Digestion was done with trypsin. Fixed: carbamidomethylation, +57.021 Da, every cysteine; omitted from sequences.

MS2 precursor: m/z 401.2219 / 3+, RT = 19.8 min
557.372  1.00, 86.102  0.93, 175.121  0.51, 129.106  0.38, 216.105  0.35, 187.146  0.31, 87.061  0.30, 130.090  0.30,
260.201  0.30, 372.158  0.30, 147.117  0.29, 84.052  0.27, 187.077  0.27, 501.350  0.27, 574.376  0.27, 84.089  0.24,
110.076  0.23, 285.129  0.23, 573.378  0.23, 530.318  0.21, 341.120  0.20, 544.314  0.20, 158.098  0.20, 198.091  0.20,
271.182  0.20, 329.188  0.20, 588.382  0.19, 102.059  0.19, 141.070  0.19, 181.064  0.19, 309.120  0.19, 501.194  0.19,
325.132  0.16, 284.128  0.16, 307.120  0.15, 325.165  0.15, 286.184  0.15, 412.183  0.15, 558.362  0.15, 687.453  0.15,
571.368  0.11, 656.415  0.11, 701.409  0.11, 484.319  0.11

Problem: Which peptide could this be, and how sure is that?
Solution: NEQEISQILK
Posterior probability: 0.99
Not ruled out: none found

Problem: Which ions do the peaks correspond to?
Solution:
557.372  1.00 [?], 86.102  0.93 [?], 175.121  0.51 [?], 129.106  0.38 [y1-H2O], 216.105  0.35 [a2], 187.146  0.31 [y3++], 87.061  0.30 [?], 130.090  0.30 [y1-NH3],
260.201  0.30 [y2], 372.158  0.30 [b3], 147.117  0.29 [y1], 84.052  0.27 [?], 187.077  0.27 [?], 501.350  0.27 [y4], 574.376  0.27 [?], 84.089  0.24 [?],
110.076  0.23 [?], 285.129  0.23 [?], 573.378  0.23 [?], 530.318  0.21 [?], 341.120  0.20 [?], 544.314  0.20 [y9++], 158.098  0.20 [?], 198.091  0.20 [?],
271.182  0.20 [?], 329.188  0.20 [internal ISQ], 588.382  0.19 [y5], 102.059  0.19 [E immonium], 141.070  0.19 [?], 181.064  0.19 [?], 309.120  0.19 [?], 501.194  0.19 [b4],
325.132  0.16 [?], 284.128  0.16 [?], 307.120  0.15 [?], 325.165  0.15 [?], 286.184  0.15 [y5-NH3++], 412.183  0.15 [?], 558.362  0.15 [?], 687.453  0.15 [?],
571.368  0.11 [?], 656.415  0.11 [?], 701.409  0.11 [?], 484.319  0.11 [y4-NH3]

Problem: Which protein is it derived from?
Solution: Glycolate oxidase subunit GlcD (glcD, A0AAE7P5E9, Helicobacter pylori), residues 48 to 57; it is shared, with other genes numbering 7.